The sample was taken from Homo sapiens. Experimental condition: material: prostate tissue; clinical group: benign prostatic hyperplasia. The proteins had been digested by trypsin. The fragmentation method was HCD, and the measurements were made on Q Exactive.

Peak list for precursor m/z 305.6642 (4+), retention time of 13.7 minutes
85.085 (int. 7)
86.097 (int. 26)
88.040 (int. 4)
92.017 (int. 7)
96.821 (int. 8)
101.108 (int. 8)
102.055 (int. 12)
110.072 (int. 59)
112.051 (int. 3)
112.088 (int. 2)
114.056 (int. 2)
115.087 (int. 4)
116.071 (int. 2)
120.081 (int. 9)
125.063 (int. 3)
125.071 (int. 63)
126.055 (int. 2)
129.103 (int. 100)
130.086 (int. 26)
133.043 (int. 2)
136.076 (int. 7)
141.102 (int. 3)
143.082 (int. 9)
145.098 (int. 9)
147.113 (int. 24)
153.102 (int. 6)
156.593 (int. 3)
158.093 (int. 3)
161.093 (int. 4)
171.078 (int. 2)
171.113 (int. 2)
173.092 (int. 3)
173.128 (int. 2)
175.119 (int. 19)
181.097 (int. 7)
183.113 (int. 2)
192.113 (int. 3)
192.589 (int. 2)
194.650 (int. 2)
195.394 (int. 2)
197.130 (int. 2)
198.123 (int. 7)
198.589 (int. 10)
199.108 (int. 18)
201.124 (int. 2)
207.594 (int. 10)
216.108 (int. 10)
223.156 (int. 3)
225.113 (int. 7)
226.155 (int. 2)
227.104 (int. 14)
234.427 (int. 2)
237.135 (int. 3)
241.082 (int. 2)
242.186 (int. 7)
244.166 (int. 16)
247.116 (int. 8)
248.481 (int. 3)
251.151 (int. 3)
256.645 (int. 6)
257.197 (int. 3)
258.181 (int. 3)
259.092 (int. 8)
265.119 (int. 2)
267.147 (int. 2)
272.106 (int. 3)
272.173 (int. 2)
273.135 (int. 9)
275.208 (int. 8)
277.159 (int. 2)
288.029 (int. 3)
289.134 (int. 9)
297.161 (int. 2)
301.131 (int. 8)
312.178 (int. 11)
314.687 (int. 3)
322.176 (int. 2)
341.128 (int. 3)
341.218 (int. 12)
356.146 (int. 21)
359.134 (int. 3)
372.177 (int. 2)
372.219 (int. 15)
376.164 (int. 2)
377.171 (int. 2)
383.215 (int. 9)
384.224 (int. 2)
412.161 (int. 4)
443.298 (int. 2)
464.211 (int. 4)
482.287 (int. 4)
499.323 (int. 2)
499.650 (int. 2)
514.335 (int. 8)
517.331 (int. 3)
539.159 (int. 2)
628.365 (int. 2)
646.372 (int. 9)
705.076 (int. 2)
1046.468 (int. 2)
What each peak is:
- y1-H2O, 129.103
- y1-NH3, 130.086
- L/I immonium, 86.097
- y1, 147.113
- y6²⁺, 372.219
- E immonium, 102.055
- b2, 289.134
- y5, 646.372
- y2, 275.208
- a1, 101.108
- b8-H2O²⁺, 464.211
- y6³⁺, 248.481
- y5-H2O²⁺, 314.687
- b2-NH3, 272.106
- y2-NH3, 258.181
- y4, 517.331
- y2-H2O, 257.197
- b3-NH3, 359.134
- y4-H2O, 499.323
- C(cam) immonium, 133.043
- b3, 376.164
- y5-H2O, 628.365
- y3²⁺, 194.650
Proposed peptides:
* KC(cam)STPEEIKK | 99%
PTMs: carbamidomethylation on C2 | Theoretical neutral mass: 1218.6278 Da | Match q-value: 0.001 | Protein: Destrin (DSTN, P60981) | Position in protein: 22-31 | Precursor neutral mass: 1218.628 Da